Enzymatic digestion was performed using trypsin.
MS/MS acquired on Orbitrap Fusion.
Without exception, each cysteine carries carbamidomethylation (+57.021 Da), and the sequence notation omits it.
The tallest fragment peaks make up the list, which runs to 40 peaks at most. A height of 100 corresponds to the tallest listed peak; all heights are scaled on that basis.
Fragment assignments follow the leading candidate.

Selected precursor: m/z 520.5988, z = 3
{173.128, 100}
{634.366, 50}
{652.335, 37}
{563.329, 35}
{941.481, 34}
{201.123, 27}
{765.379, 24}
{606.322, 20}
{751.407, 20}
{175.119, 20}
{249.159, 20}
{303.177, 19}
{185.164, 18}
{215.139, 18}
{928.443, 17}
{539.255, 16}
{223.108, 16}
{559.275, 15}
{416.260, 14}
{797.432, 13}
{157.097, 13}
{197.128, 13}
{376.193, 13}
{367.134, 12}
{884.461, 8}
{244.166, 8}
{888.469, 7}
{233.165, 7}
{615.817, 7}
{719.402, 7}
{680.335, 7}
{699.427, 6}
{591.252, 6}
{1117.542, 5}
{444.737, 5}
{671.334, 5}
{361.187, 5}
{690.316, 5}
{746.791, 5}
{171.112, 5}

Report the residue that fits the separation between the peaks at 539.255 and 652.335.
Difference 113.080, in line with leucine or isoleucine (L/I) (residue mass 113.084).

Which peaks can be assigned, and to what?
171.112 int(LG)
173.128 a2
175.119 y1
201.123 b2
367.134 int(GGDH)
376.193 y3
444.737 y7 2+
539.255 y4
559.275 y10 2+
615.817 y11 2+
652.335 y5
671.334 y12-H2O 2+
680.335 y12 2+
751.407 y6
888.469 y7
1117.542 y10

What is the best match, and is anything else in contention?
SIELGGDHVLYSNR - near certain

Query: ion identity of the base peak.
For m/z 173.128, the assignment is a2: the first 2 residues (SI), charge 1+, minus CO.

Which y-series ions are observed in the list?
y1, y3, y4, y5, y6, y7, y10, y11 and y12.

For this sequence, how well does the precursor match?
With a calculated m/z of 520.5986, the error comes to +0.4 ppm.

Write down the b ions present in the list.
b2.